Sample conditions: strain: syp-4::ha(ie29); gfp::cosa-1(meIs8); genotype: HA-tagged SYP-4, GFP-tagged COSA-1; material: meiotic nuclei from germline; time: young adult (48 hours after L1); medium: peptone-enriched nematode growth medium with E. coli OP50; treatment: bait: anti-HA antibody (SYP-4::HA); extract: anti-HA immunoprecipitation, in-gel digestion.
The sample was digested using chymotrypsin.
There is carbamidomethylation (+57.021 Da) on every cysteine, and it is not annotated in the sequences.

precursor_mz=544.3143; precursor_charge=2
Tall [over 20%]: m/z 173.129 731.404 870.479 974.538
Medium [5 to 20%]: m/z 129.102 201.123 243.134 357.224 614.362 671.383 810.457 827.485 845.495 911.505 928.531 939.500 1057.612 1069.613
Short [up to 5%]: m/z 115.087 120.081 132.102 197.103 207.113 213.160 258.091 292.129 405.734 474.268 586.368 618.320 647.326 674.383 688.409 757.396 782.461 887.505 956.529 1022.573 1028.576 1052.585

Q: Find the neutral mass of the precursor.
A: It is 1086.614 Da, since (m/z − 1.00728) × 2 gives that value.

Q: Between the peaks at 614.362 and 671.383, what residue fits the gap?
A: The gap equals 57.021 and corresponds to glycine (G), which has a residue mass of 57.021.

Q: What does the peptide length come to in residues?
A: Residue count: 10.

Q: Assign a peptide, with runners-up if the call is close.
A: SLRGSLGREL (very strong, 99%)

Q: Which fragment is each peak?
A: y8-NH3 870.479; y7 731.404; a2 173.129; b8 827.485; b8-NH3 810.457; a9 928.531; b2 201.123; y2-H2O 243.134; b9-NH3 939.500; b7 671.383; b6 614.362; b3 357.224; b9 956.529; y4 474.268; y6 674.383; y1 132.102; b8-NH3^2 405.734; a6 586.368; y8 887.505

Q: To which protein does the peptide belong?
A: U3 small nucleolar RNA-associated protein 15 homolog (CELE_Y23H5B.5, Q9N477), residues 483 to 492.

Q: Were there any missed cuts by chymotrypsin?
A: 2 altogether: after L2 and L6.